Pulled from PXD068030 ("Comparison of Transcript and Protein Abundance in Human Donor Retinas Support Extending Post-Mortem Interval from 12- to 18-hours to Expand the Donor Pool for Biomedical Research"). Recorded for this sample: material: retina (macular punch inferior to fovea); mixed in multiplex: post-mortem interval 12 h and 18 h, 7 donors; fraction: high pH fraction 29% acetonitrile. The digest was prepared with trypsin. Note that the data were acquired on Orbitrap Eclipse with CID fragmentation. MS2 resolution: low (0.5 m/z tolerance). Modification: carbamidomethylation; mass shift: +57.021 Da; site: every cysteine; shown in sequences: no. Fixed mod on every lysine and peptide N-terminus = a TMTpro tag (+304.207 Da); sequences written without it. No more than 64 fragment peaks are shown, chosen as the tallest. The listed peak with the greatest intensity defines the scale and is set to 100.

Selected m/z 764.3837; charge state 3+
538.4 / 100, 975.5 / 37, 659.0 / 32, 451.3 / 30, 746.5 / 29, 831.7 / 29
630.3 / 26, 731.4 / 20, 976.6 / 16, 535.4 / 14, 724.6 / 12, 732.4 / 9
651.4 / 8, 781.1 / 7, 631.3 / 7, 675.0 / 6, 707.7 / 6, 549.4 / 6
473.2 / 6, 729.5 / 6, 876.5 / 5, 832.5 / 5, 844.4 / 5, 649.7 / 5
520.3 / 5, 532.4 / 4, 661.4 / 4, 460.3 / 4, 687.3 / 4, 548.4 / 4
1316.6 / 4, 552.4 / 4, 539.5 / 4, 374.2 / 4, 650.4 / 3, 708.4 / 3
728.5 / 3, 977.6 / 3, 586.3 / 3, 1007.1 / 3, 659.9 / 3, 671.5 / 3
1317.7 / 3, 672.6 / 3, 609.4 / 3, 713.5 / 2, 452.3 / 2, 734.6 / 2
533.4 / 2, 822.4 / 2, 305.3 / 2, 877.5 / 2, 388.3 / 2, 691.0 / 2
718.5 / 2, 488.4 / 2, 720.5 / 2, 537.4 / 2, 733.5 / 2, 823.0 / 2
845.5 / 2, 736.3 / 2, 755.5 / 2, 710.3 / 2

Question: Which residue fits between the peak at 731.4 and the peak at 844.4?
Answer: For a gap of 113.0, the match is leucine or isoleucine (L/I), with residue mass 113.1.

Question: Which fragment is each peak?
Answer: 630.3 (y5+), 731.4 (y6+ +T), 844.4 (y7+ +L), 1316.6 (y11+), 659.0 (y11++), 708.4 (y12++ +V), 713.5 (b4+), 876.5 (b5+ +Y), 975.5 (b6+ +V), 675.0 (b9++ +PEM(ox)), 724.6 (b10++ +V), 831.7 (b12++ +LT), 631.3 (y5+ isotope), 732.4 (y6+ isotope), 845.5 (y7+ isotope), 877.5 (b5+ isotope), 976.6 (b6+ isotope), 1317.7 (y11+ isotope)

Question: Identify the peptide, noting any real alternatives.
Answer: FFGGYVPEM(ox)VLTPDDQR
Confidence: 99%
Competing matches: none in contention

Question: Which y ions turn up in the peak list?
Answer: y5, y6, y7, y11 and y12.

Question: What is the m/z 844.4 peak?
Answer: The peak at m/z 844.4 belongs to y7+, i.e. the last 7 residues (LTPDDQR), charge 1+.